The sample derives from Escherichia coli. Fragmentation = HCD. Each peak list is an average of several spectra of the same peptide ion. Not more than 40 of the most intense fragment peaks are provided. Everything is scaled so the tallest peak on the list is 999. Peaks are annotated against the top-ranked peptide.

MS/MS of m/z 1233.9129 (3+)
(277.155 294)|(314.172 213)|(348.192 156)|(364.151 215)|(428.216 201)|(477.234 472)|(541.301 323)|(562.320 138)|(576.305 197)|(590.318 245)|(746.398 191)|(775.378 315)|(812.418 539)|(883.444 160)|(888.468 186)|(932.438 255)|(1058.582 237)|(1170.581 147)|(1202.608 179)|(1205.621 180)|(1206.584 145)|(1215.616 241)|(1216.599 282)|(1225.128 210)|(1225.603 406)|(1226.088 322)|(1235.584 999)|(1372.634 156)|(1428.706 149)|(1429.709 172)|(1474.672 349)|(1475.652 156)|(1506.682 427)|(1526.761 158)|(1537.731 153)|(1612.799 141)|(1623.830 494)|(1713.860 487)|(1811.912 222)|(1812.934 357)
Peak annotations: [(1058.58, "y11"), (1429.71, "y15"), (1526.76, "y16"), (1623.83, "y17"), (812.42, "y17(2+)"), (1811.91, "y19"), (277.16, "b2"), (348.19, "b3"), (477.23, "b4"), (590.32, "b5"), (562.32, "a5"), (314.17, "int. AEL"), (364.15, "int. YAE"), (1812.93, "y19 isotope")]
First choice: IYAELVGFGM[Oxidation]SSDAYHMTSPPENGAGAALAMANALR
Confidence: 55%
Next best: IYAELVGFGMSSDAYHM[Oxidation]TSPPENGAGAALAMANALR (35%)
The doubt is over which residue is modified.
From protein: 3-oxoacyl-[acyl-carrier-protein] synthase 2 (fabF, P0AAI5); Location: 254-289; Species: Escherichia coli